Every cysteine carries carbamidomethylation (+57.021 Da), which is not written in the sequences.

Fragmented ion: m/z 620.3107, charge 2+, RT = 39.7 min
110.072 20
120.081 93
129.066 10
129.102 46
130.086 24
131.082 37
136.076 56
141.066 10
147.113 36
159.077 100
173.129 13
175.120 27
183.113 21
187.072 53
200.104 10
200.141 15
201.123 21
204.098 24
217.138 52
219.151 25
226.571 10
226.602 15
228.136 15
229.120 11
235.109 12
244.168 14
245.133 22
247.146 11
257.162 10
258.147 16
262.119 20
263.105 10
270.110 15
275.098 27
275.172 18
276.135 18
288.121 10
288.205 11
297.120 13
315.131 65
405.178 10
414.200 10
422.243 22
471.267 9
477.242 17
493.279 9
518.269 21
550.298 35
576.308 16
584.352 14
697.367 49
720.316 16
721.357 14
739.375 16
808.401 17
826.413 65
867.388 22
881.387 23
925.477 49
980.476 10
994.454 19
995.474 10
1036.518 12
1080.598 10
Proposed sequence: DAQVEFGAFQK (confident)
Formula: C56H82N14O18; Monoisotopic mass: 1238.5932 Da; Matched intensity: 57%; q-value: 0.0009; Species: Arabidopsis thaliana; Observed mass: 1238.607 Da; Peptide ends: one end was not made by the enzyme; Order not fixed by the main ion series: D1-A2
Explained peaks: {"120.08": "imm. F", "129.07": "int GA", "129.10": "y1-H2O", "130.09": "y1-NH3", "147.11": "y1", "159.08": "a2", "187.07": "b2", "200.10": "int AQ", "200.14": "int QV-CO", "201.12": "int VE-CO", "228.14": "int QV", "229.12": "int VE", "257.16": "y2-H2O", "258.15": "y2-NH3", "275.17": "y2", "276.14": "int FQ", "297.12": "b3-H2O", "315.13": "b3", "405.18": "int EFGA", "414.20": "b4", "422.24": "y3", "493.28": "y4", "518.27": "y9-H2O²⁺", "550.30": "y5", "697.37": "y6", "808.40": "y7-H2O", "826.41": "y7", "925.48": "y8", "1036.52": "y9-NH3"}

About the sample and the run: Material from Arabidopsis thaliana was analysed. Conditions of this sample: strain: Col-0; genotype: wild type; treatment: 15N metabolic labelling. Protease for the digest: trypsin. Run on Orbitrap Exploris 240, fragmented with HCD.